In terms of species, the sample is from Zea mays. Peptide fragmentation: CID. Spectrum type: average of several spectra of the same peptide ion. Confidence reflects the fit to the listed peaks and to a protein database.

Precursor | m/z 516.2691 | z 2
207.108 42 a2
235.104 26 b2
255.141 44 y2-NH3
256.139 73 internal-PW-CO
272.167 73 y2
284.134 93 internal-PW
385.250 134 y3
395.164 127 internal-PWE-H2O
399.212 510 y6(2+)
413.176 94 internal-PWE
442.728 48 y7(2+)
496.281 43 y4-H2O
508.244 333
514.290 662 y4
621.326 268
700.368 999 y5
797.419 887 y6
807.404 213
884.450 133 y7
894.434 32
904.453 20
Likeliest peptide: FSPWEIPR
Reliability: 99%
PTMs: none
Chemical formula: C50H70N12O12
Share of listed intensity explained: 82%